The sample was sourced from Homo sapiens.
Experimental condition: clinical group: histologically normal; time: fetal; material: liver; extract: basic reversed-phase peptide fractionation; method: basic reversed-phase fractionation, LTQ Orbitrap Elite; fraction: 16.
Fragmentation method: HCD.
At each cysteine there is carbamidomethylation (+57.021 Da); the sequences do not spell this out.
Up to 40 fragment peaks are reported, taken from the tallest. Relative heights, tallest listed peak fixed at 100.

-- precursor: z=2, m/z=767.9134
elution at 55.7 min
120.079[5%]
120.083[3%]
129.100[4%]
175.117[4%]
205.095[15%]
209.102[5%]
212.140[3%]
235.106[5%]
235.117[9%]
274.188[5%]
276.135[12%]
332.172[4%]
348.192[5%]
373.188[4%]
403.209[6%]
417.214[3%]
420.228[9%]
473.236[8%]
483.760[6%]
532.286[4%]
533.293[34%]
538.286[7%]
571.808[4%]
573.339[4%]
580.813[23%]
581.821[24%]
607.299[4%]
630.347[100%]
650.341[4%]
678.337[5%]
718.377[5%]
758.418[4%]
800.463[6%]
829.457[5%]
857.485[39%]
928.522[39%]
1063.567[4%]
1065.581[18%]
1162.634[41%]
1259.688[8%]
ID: FGAPPHAGGGIGLERV
Reliability: 99%
Mods: none | Molecular formula: C69H107N21O19 | Precursor error: +4.6 ppm | Explained intensity: 78% | Cleavages seen: 9 of 15 | Source protein: Aspartate--tRNA ligase, cytoplasmic (DARS1, P14868) | Position in protein: 461-476 | Organism: Homo sapiens
Interpreted peaks: 274.188 (y2), 573.339 (y5), 800.463 (y8), 857.485 (y9), 928.522 (y10), 1065.581 (y11), 533.293 (y11++), 1162.634 (y12), 581.821 (y12++), 1259.688 (y13), 630.347 (y13++), 205.095 (b2), 276.135 (b3), 373.188 (b4), 607.299 (b6), 678.337 (b7), 650.341 (a7), 209.102 (int HA), 235.117 (int PH), 332.172 (int PPH), 403.209 (int APPH), 120.079 (F immonium)